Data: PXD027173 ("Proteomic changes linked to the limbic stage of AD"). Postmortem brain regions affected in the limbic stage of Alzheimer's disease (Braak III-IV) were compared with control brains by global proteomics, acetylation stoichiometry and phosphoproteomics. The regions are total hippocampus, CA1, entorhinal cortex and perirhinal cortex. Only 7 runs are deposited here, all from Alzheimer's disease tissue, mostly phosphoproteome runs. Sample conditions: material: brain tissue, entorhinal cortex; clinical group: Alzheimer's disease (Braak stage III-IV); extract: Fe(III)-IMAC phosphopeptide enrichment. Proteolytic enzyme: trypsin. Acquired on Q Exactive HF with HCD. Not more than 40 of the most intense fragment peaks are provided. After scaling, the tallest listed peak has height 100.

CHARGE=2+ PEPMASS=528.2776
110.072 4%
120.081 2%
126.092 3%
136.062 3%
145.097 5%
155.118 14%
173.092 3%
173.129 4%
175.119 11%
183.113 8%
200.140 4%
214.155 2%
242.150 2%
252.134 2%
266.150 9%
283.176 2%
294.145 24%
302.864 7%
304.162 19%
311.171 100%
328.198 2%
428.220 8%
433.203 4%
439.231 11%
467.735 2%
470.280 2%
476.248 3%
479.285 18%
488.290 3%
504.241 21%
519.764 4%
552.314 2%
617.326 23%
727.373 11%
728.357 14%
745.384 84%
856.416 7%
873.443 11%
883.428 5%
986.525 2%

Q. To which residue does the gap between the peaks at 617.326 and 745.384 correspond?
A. The residue matching the gap of 128.058 is glutamine (Q), residue mass 128.059.

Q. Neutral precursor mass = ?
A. That works out to 1054.541 Da: (m/z − 1.00728) × 2.

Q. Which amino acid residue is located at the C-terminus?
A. R = arginine.

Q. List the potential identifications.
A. S[-18.0106]LQQLAEER
Confidence: probable, 90%

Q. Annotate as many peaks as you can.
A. 175.119 y1, 304.162 y2, 433.203 y3, 504.241 y4, 617.326 y5, 745.384 y6, 873.443 y7, 986.525 y8, 183.113 b2, 311.171 b3, 439.231 b4, 552.314 b5, 727.373 y6-H2O, 728.357 y6-NH3, 856.416 y7-NH3, 428.220 y7-H2O 2+, 294.145 b3-NH3, 155.118 a2, 283.176 a3, 519.764 precursor-NH3 2+, 214.155 int LQ-CO, 242.150 int LQ

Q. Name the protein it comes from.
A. Spectrin alpha chain, non-erythrocytic 1 (SPTAN1, Q13813), residues 1217 to 1225.